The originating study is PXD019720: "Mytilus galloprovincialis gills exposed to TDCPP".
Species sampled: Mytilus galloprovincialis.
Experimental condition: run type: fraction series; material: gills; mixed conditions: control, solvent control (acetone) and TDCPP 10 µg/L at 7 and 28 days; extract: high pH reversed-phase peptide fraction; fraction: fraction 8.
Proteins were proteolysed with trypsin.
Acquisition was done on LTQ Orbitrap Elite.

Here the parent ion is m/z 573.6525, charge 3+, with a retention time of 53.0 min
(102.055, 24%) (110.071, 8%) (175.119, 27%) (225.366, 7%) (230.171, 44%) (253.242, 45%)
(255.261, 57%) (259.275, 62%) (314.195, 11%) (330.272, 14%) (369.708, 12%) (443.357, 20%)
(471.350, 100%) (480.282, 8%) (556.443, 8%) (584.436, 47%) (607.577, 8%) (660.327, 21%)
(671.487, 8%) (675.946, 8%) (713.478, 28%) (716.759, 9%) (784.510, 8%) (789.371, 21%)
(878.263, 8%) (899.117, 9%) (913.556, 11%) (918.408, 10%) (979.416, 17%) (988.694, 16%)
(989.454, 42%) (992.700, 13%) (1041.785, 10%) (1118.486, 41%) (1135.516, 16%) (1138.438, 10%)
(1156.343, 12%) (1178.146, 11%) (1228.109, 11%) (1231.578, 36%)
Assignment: (tmt)-KLLEAEETNMRR
Reliability: 45%
Runners-up: K(tmt)LLEAEETNMRR, 45%
These differ only in where the modification sits.
Peak labels, assuming the first: 471.350 b2, 584.436 b3, 230.171 tag ion, 989.454 y8-NH3, 1118.486 y9-NH3, 1231.578 y10-NH3, 713.478 b4, 175.119 y1, 102.055 Imm-E, 660.327 y5-NH3, 789.371 y6-NH3, 443.357 a2, 1135.516 y9, 330.272 a1, 314.195 y2-NH3, 913.556 b6, 918.408 y7-NH3, 784.510 b5, 556.443 a3